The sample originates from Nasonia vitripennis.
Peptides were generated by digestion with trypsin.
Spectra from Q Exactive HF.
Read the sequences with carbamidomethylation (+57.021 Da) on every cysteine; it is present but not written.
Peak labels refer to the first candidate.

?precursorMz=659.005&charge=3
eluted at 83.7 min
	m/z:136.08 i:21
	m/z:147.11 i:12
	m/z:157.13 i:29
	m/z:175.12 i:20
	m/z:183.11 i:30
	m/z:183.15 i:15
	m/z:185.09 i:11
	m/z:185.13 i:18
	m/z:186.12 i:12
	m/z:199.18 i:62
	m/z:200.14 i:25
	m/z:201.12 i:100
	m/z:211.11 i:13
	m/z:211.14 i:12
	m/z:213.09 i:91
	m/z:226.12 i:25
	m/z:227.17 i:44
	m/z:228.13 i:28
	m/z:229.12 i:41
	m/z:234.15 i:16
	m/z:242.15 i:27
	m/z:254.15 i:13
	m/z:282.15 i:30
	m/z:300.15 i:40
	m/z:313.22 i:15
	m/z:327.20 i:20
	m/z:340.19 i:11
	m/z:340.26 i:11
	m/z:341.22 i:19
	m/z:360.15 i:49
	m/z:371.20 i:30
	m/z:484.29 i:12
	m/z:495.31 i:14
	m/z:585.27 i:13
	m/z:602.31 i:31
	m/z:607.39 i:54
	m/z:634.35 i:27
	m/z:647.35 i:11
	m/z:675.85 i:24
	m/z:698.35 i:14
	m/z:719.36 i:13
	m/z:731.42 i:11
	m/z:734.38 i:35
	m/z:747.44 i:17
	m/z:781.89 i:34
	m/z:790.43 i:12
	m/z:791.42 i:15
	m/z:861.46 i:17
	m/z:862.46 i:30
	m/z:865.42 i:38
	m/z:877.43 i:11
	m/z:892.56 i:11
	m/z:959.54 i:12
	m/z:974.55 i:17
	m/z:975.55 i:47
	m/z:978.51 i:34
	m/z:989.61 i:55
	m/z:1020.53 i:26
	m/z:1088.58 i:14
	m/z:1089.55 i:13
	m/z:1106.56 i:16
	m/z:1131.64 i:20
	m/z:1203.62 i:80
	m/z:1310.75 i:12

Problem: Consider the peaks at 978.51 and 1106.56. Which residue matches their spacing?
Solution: The spacing comes out at 128.05. That corresponds to glutamine (Q), residue mass 128.06.

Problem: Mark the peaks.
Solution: {"imm(Y)": 136.08, "y1+": 147.11, "a2+": 201.12, "b2-H2O+": 211.11, "b2+": 229.12, "y2+": 234.15, "b3-H2O+": 282.15, "b3+": 300.15, "internal-PDF": 360.15, "y3+": 371.20, "y4+": 484.29, "internal-PDFPQ": 585.27, "y10++": 602.31, "y5+": 647.35, "y11++": 675.85, "internal-PDFPQL": 698.35, "y6+": 734.38, "y13++": 781.89, "y7+": 865.42, "y8+": 978.51, "y9-NH3+": 1089.55, "y9+": 1106.56, "y10+": 1203.62}

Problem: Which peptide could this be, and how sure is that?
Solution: EVALPDFPQLMSYIHSK, 0.99

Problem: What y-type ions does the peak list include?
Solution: y1, y2, y3, y4, y5, y6, y7, y8, y9, y10, y11 and y13.

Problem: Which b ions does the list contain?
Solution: b2 and b3.

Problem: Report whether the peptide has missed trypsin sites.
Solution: There are none.